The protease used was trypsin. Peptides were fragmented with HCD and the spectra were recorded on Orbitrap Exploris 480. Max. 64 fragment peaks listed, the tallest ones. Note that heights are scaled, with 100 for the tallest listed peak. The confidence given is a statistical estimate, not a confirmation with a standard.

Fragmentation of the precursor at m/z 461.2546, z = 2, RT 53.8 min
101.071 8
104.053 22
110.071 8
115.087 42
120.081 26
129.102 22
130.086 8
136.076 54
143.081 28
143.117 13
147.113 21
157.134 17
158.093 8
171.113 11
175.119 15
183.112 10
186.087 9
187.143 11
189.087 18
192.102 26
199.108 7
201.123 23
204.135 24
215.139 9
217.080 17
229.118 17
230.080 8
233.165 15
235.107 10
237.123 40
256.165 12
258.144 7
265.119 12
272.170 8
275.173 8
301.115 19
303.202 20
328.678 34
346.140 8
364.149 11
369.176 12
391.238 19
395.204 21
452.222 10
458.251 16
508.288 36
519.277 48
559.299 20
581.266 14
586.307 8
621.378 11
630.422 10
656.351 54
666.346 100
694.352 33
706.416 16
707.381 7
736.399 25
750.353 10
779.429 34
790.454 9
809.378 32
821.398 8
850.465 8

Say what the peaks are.
y1 = 147.113; y2 = 204.135; y3 = 303.202; y5 = 519.277; y6 = 666.346; y7 = 779.429; y8 = 850.465; b2 = 143.081; b3 = 256.165; y1-H2O = 129.102; y1-NH3 = 130.086; a2 = 115.087; internal-FSE-H2O = 346.140; internal-FSE = 364.149; Imm-F = 120.081

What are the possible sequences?
AAIFSEVGK 99%

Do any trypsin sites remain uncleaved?
Missed cleavages: none.

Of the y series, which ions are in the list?
y1, y2, y3, y5, y6, y7 and y8.